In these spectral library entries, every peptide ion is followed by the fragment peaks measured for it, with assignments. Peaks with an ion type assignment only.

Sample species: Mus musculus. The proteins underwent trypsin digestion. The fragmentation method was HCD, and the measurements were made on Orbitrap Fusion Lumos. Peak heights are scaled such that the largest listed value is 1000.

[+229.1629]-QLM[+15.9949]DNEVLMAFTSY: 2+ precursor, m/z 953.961
1) mass_to_charge=976.462 | int=1000 | ion=b6
2) mass_to_charge=1075.530 | int=695 | ion=b7
3) mass_to_charge=230.170 | int=632 | ion=tag ion
4) mass_to_charge=1189.617 | int=379 | ion=b8 iso1
5) mass_to_charge=913.466 | int=287 | ion=b6-CH4SO iso1
6) mass_to_charge=1188.615 | int=274 | ion=b8
7) mass_to_charge=912.463 | int=248 | ion=b6-CH4SO
8) mass_to_charge=1011.533 | int=245 | ion=b7-CH4SO
9) mass_to_charge=1125.619 | int=240 | ion=b8-CH4SO iso1
10) mass_to_charge=120.081 | int=221 | ion=imm(F)
11) mass_to_charge=1124.615 | int=187 | ion=b8-CH4SO
12) mass_to_charge=847.419 | int=176 | ion=b5
13) mass_to_charge=618.349 | int=167 | ion=b3
14) mass_to_charge=358.229 | int=163 | ion=b1
15) mass_to_charge=733.377 | int=144 | ion=b4
16) mass_to_charge=471.313 | int=138 | ion=b2
17) mass_to_charge=269.113 | int=120 | ion=y2
18) mass_to_charge=783.417 | int=105 | ion=b5-CH4SO
Probability correct: 99%

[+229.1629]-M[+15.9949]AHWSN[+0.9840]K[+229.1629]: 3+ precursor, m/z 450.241
1) mass_to_charge=159.092 | int=1000 | ion=imm(W)
2) mass_to_charge=578.334 | int=729 | ion=y3
3) mass_to_charge=376.276 | int=697 | ion=y1
4) mass_to_charge=521.303 | int=471 | ion=b3-CH4SO
5) mass_to_charge=384.245 | int=430 | ion=b2-CH4SO
6) mass_to_charge=491.303 | int=359 | ion=y2
7) mass_to_charge=230.170 | int=312 | ion=tag ion
8) mass_to_charge=585.302 | int=185 | ion=b3
9) mass_to_charge=448.243 | int=184 | ion=b2
10) mass_to_charge=377.206 | int=144 | ion=b1
11) mass_to_charge=764.413 | int=137 | ion=y4
12) mass_to_charge=557.307 | int=100 | ion=a3
13) mass_to_charge=420.248 | int=67 | ion=a2
14) mass_to_charge=474.276 | int=48 | ion=y2-NH3
15) mass_to_charge=293.155 | int=43 | ion=b3++
16) mass_to_charge=560.324 | int=42 | ion=y3-H2O
17) mass_to_charge=209.103 | int=27 | ion=internal AH
18) mass_to_charge=181.108 | int=21 | ion=internal AH-CO
19) mass_to_charge=374.198 | int=20 | ion=y4-NH3++
20) mass_to_charge=296.151 | int=19 | ion=internal HW-CO
21) mass_to_charge=324.146 | int=16 | ion=internal HW
Probability correct: 99%

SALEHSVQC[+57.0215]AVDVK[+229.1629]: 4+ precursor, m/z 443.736
1) mass_to_charge=376.276 | int=1000 | ion=y1
2) mass_to_charge=590.372 | int=726 | ion=y3
3) mass_to_charge=475.345 | int=505 | ion=y2
4) mass_to_charge=706.352 | int=248 | ion=b7-H2O
5) mass_to_charge=133.043 | int=210 | ion=imm(C(cam))
6) mass_to_charge=852.420 | int=190 | ion=b8
7) mass_to_charge=724.363 | int=189 | ion=b7
8) mass_to_charge=625.294 | int=184 | ion=b6
9) mass_to_charge=230.170 | int=176 | ion=tag ion
10) mass_to_charge=159.077 | int=139 | ion=b2
11) mass_to_charge=187.108 | int=136 | ion=internal SV
12) mass_to_charge=538.263 | int=117 | ion=b5
13) mass_to_charge=607.284 | int=111 | ion=b6-H2O
14) mass_to_charge=689.440 | int=93 | ion=y4
15) mass_to_charge=380.193 | int=62 | ion=internal LEH
16) mass_to_charge=452.225 | int=61 | ion=internal HSVQ
17) mass_to_charge=572.361 | int=60 | ion=y3-H2O
18) mass_to_charge=834.410 | int=60 | ion=b8-H2O
19) mass_to_charge=467.225 | int=56 | ion=internal LEHS
20) mass_to_charge=510.267 | int=56 | ion=a5
21) mass_to_charge=267.109 | int=51 | ion=internal EH
22) mass_to_charge=204.080 | int=46 | ion=internal C[+57.0215]A-CO
23) mass_to_charge=225.098 | int=44 | ion=internal HS
24) mass_to_charge=696.368 | int=44 | ion=a7
25) mass_to_charge=215.103 | int=41 | ion=internal VD
26) mass_to_charge=426.715 | int=37 | ion=b8++
27) mass_to_charge=417.709 | int=35 | ion=b8-H2O++
28) mass_to_charge=336.131 | int=34 | ion=internal EHS-H2O
29) mass_to_charge=232.075 | int=30 | ion=internal C[+57.0215]A
30) mass_to_charge=354.141 | int=27 | ion=internal EHS
31) mass_to_charge=824.426 | int=27 | ion=a8
32) mass_to_charge=1012.451 | int=25 | ion=b9
33) mass_to_charge=597.299 | int=24 | ion=a6
34) mass_to_charge=506.730 | int=23 | ion=b9++
Probability correct: 99%

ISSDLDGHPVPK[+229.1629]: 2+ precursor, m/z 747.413
1) mass_to_charge=473.328 | int=1000 | ion=y2
2) mass_to_charge=669.449 | int=278 | ion=y4
3) mass_to_charge=798.381 | int=88 | ion=a8 iso1
4) mass_to_charge=797.378 | int=87 | ion=a8
5) mass_to_charge=376.275 | int=81 | ion=y1
6) mass_to_charge=230.170 | int=71 | ion=tag ion
7) mass_to_charge=572.396 | int=57 | ion=y3
8) mass_to_charge=195.087 | int=54 | ion=internal GH
9) mass_to_charge=403.182 | int=43 | ion=b4
10) mass_to_charge=290.098 | int=39 | ion=internal SSD
11) mass_to_charge=201.123 | int=38 | ion=b2
12) mass_to_charge=167.092 | int=37 | ion=internal GH-CO
13) mass_to_charge=310.114 | int=36 | ion=internal DGH
14) mass_to_charge=825.372 | int=35 | ion=b8
15) mass_to_charge=169.133 | int=34 | ion=internal PV-CO
16) mass_to_charge=197.128 | int=24 | ion=internal PV
17) mass_to_charge=183.112 | int=17 | ion=b2-H2O
18) mass_to_charge=808.365 | int=16 | ion=b8-H2O iso1
19) mass_to_charge=423.198 | int=16 | ion=internal LDGH
20) mass_to_charge=807.361 | int=15 | ion=b8-H2O
21) mass_to_charge=385.171 | int=15 | ion=b4-H2O
22) mass_to_charge=270.144 | int=15 | ion=b3-H2O
23) mass_to_charge=229.118 | int=14 | ion=internal DL
24) mass_to_charge=431.177 | int=14 | ion=internal SDLD
25) mass_to_charge=235.118 | int=13 | ion=internal HP
26) mass_to_charge=272.088 | int=11 | ion=internal SSD-H2O
Probability correct: 98%

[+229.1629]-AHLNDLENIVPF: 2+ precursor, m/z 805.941
1) mass_to_charge=1136.590 | int=1000 | ion=b8
2) mass_to_charge=263.139 | int=893 | ion=y2
3) mass_to_charge=780.420 | int=881 | ion=b5
4) mass_to_charge=511.778 | int=876 | ion=b7++
5) mass_to_charge=568.799 | int=580 | ion=b8++
6) mass_to_charge=1022.547 | int=461 | ion=b7
7) mass_to_charge=447.256 | int=450 | ion=b6++
8) mass_to_charge=438.267 | int=444 | ion=b2
9) mass_to_charge=551.351 | int=314 | ion=b3
10) mass_to_charge=893.505 | int=285 | ion=b6
11) mass_to_charge=665.394 | int=245 | ion=b4
12) mass_to_charge=1249.675 | int=221 | ion=b9
13) mass_to_charge=1221.680 | int=165 | ion=a9
14) mass_to_charge=560.286 | int=155 | ion=b8-NH3++
15) mass_to_charge=301.207 | int=129 | ion=b1
16) mass_to_charge=1108.595 | int=124 | ion=a8
17) mass_to_charge=625.341 | int=110 | ion=b9++
18) mass_to_charge=230.170 | int=86 | ion=tag ion
19) mass_to_charge=410.272 | int=81 | ion=a2
20) mass_to_charge=503.265 | int=77 | ion=b7-NH3++
21) mass_to_charge=523.356 | int=74 | ion=a3
22) mass_to_charge=559.794 | int=70 | ion=b8-H2O++
23) mass_to_charge=994.552 | int=69 | ion=a7
24) mass_to_charge=502.772 | int=66 | ion=b7-H2O++
25) mass_to_charge=343.162 | int=64 | ion=internal LND
26) mass_to_charge=357.177 | int=64 | ion=internal LEN
27) mass_to_charge=1348.743 | int=60 | ion=b10
28) mass_to_charge=1119.564 | int=59 | ion=b8-NH3
29) mass_to_charge=865.510 | int=57 | ion=a6
30) mass_to_charge=244.093 | int=42 | ion=internal EN
31) mass_to_charge=200.139 | int=42 | ion=internal LN-CO
32) mass_to_charge=1118.579 | int=38 | ion=b8-H2O
33) mass_to_charge=226.082 | int=37 | ion=internal EN-H2O
34) mass_to_charge=424.254 | int=34 | ion=internal NIVP
35) mass_to_charge=228.134 | int=33 | ion=internal LN
36) mass_to_charge=362.208 | int=32 | ion=y3
37) mass_to_charge=1320.747 | int=31 | ion=a10
38) mass_to_charge=480.221 | int=31 | ion=internal HLND
39) mass_to_charge=438.743 | int=30 | ion=b6-NH3++
40) mass_to_charge=472.204 | int=29 | ion=internal NDLE
41) mass_to_charge=201.123 | int=28 | ion=internal DL-CO
42) mass_to_charge=120.081 | int=27 | ion=imm(F)
43) mass_to_charge=229.118 | int=27 | ion=internal DL
44) mass_to_charge=763.394 | int=27 | ion=b5-NH3
Probability correct: 99%